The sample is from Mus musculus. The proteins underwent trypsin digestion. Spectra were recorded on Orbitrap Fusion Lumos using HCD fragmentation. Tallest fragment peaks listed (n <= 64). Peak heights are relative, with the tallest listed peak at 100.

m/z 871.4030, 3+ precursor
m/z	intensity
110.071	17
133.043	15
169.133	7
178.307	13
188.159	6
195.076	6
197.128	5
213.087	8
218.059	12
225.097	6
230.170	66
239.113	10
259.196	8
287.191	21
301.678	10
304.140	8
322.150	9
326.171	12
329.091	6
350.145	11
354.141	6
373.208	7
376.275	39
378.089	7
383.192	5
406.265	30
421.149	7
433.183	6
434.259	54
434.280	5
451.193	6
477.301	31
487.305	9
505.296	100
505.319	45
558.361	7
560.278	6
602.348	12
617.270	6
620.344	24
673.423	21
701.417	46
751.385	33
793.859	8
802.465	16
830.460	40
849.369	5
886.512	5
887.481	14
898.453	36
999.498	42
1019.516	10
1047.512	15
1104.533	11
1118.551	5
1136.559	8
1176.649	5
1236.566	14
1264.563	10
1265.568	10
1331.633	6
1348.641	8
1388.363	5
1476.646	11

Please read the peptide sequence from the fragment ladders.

Charge 3+ and m/z 871.4030 put the neutral mass of the precursor at 2611.187 Da.

y series, reading in from the C-terminus, initial value water plus a proton (19.018):
y1 376.275: +357.257 = K(+229.16)
y2 505.319: +129.044 = E
y3 620.344: +115.025 = D
y4 751.385: +131.041 = M
y5 898.453: +147.068 = F
y6 999.498: +101.045 = T
y7 1136.559: +137.061 = H
y9 1348.641: +212.082 = a gap that could be D + P
Whole peptide (MH+) minus the last y ion: 1263.55 = a stretch of undetermined residues

b series, reading in from the N-terminus, initial value a proton (1.007):
b1 287.191: +286.184 = G with the terminal +229.16
b2 434.259: +147.068 = F
b3 505.296: +71.037 = A
b4 602.348: +97.052 = P
b5 701.417: +99.069 = V
b6 830.460: +129.043 = E
b7 887.481: +57.021 = G
b8 1047.512: +160.031 = C(+57.02)
b9 1104.533: +57.021 = G
b10 1264.563: +160.030 = C(+57.02)
b12 1476.646: +212.083 = a gap that could be D + P

From these steps alone: (tmt)-GFAPVEGC(cam)GC(cam)[gap 212.083]HTFMDEK(tmt).

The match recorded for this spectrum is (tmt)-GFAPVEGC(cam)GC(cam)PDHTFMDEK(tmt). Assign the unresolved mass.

212.083 Da is PD, whose residues add up to 212.080.
Its calculated mass is 2611.191 Da, and the precursor gives 2611.187.

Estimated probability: 99%
Ions assigned: Imm-H at 110.071 | Imm-C(cam) at 133.043 | PV-28 internal at 169.133 | PV internal at 197.128 | PD internal at 213.087 | GC(cam) internal at 218.059 | intact tag at 230.170 | HT internal at 239.113 | a1 at 259.196 | b1 at 287.191 | PVE internal at 326.171 | PDH internal at 350.145 | DHT internal at 354.141 | y1 at 376.275 | C(cam)GC(cam) internal at 378.089 | PVEG internal at 383.192 | a2 at 406.265 | b2 at 434.259 | PDHT internal at 451.193 | a3 at 477.301 | y2-18 at 487.305 | b3 at 505.296 | y2 at 505.319 | b4 at 602.348 | y3 at 620.344 | a5 at 673.423 | b5 at 701.417 | y4 at 751.385 | a6 at 802.465 | b6 at 830.460 | b7 at 887.481 | y5 at 898.453 | y6 at 999.498 | a8 at 1019.516 | b8 at 1047.512 | b9 at 1104.533 | y7-18 at 1118.551 | y7 at 1136.559 | a10 at 1236.566 | b10 at 1264.563 | b10 13C at 1265.568 | y9 at 1348.641 | b12 at 1476.646